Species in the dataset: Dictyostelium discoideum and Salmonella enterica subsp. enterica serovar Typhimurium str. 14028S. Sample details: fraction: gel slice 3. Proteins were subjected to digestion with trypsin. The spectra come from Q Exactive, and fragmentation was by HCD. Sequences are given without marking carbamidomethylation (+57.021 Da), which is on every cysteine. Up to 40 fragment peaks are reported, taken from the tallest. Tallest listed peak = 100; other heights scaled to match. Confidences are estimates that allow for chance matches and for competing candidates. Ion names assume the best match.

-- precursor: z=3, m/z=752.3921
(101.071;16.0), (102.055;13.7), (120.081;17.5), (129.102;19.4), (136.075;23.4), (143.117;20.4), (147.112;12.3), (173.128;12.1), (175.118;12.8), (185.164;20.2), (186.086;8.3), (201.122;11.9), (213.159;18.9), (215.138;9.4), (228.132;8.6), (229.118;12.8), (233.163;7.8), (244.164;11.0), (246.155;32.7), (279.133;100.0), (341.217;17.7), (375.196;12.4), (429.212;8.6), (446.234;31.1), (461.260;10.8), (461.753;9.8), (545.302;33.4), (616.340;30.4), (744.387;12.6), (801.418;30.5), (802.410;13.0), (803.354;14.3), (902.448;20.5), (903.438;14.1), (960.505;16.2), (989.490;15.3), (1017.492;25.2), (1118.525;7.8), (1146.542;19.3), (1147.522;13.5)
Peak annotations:
y(1) 175.12
y(2) 246.16
y(3) 375.20
y(4) 446.23
y(5) 545.30
y(6) 616.34
y(8) 801.42
y(10) 1017.49
y(11) 1146.54
b(2) 213.16
b(3) 341.22
y(4)-NH3 429.21
a(2) 185.16
int. GQ 186.09
int. VE-CO 201.12
int. VQ 228.13
int. VE 229.12
imm Q 101.07
imm E 102.06
Call: LVQLQAQSAAVES[+27.9949]TGQAVAEAR
Posterior probability: 50%
Other possibilities: LVQLQAQSAAVEST[+27.9949]GQAVAEAR [25%]; LVQLQAQS[+27.9949]AAVESTGQAVAEAR [15%]
The fragments leave the site open.
Source protein: Major vault protein beta (mvpB, P54659)
Taxon: Dictyostelium discoideum
Measured neutral mass: 2254.154 Da